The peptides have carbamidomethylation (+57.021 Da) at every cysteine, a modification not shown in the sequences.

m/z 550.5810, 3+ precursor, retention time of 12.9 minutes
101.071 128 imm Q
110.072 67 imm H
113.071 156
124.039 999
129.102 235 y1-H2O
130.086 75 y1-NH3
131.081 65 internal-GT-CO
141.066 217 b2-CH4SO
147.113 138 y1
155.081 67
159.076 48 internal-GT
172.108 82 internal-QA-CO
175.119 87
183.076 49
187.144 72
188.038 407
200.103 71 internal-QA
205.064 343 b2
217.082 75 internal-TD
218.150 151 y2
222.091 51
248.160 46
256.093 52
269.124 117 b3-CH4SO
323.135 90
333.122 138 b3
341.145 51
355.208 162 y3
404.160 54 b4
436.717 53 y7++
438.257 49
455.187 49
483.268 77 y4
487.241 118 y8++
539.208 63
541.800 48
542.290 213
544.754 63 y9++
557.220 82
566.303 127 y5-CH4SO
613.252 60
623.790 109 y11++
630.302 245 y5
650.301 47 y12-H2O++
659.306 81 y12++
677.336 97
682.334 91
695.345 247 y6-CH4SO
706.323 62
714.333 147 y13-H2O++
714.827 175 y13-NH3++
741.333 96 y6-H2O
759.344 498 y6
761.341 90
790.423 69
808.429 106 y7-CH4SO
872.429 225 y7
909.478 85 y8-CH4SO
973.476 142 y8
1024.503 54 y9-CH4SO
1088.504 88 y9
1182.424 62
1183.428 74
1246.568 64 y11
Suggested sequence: GM[Oxidation]QAGTDTLEM[Oxidation]QHAK (prob. 99%)
Molecular formula: C65H108N20O26S2
Calculated mass: 1648.7185 Da
Bond coverage: 12 of 14
From protein: Nebulette (NEBL, O76041)
Species: Homo sapiens
Neutral mass: 1648.721 Da
Order not fixed by the main ion series: G1-M2, G5-T6

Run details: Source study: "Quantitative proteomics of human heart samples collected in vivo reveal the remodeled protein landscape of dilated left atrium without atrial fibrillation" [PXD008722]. The material is from Homo sapiens. Digestion protease: trypsin. MS2 spectra: HCD, acquired on Q Exactive.